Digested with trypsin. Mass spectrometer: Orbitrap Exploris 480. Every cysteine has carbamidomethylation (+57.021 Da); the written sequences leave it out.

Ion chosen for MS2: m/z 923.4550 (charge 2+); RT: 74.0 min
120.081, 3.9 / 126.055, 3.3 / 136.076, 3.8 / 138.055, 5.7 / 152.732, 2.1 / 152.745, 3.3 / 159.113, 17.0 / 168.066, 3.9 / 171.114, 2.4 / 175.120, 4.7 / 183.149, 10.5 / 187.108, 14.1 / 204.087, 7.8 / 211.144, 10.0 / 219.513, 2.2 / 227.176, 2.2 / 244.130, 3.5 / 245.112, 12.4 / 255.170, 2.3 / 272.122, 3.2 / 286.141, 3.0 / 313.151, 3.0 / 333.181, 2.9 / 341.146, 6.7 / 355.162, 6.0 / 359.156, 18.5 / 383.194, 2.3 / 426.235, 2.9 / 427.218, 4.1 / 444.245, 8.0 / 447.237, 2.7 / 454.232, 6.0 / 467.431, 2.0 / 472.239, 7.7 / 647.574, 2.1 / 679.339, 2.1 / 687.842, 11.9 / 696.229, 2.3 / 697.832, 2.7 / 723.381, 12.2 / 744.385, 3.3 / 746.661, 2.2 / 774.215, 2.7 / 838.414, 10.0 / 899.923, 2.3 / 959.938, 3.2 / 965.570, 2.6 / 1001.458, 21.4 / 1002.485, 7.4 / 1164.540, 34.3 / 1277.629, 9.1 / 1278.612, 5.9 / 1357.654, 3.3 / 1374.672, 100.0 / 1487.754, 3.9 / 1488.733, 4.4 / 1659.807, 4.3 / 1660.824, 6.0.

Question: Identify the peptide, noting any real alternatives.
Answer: {"SVGDLPIYYDYLNSAR": "99%"}

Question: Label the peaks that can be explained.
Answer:
imm(Y): 136.076
a2: 159.113
y1: 175.120
internal LP-CO: 183.149
b2: 187.108
internal LP: 211.144
b3: 244.130
internal VGD: 272.122
internal GDL: 286.141
b4-H2O: 341.146
b4: 359.156
internal GDLP: 383.194
a5: 444.245
y4: 447.237
b5-H2O: 454.232
b5: 472.239
y11^2+: 687.842
y6: 723.381
y12^2+: 744.385
y7: 838.414
y8: 1001.458
y9: 1164.540
y10: 1277.629
y11-NH3: 1357.654
y11: 1374.672
y12: 1487.754
y14: 1659.807
y14 iso1: 1660.824

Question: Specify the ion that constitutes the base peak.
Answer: At m/z 1374.672 the ion is y11, which denotes the last 11 residues (PIYYDYLNSAR), charge 1+.

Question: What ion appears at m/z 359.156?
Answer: The signal at m/z 359.156 is annotated b4: the first 4 residues (SVGD), charge 1+.

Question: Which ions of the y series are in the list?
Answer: y1, y4, y6, y7, y8, y9, y10, y11, y12 and y14.